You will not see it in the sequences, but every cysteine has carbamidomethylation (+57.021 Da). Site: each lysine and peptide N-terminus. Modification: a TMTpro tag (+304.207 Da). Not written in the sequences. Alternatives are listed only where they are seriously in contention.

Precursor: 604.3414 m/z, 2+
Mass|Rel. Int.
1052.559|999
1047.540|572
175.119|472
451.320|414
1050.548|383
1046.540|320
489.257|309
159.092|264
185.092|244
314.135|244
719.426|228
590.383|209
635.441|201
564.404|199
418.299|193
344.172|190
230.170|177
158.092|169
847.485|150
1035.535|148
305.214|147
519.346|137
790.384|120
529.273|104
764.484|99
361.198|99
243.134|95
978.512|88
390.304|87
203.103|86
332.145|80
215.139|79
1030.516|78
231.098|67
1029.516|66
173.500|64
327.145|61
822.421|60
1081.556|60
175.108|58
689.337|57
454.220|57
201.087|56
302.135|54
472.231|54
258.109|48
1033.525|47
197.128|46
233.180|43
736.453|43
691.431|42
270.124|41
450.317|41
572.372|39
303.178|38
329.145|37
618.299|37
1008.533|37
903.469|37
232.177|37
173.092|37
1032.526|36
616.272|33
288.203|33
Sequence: LTAEQWR [99%]
Modifications: only the fixed ones | Calculated mass: 1206.6682 Da | Mass error: +0.1 ppm | Matched intensity: 35% | Residues whose order the peaks leave open: none
Fragment matches:
175.119	y1
361.198	y2
489.257	y3
618.299	y4
689.337	y5
790.384	y6
418.299	b1
519.346	b2
590.383	b3
719.426	b4
847.485	b5
158.092	y1-NH3
344.172	y2-NH3
472.231	y3-NH3
572.372	b3-H2O
390.304	a1
691.431	a4
302.135	internal-TAE
329.145	internal-AEQ
159.092	imm. W
305.214	cleaved tag

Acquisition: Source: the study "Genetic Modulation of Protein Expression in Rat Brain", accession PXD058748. Sample organism: Rattus norvegicus. Recorded for this sample: material: whole brain. The digestion used trypsin. How were the spectra acquired? On Orbitrap Fusion, using HCD.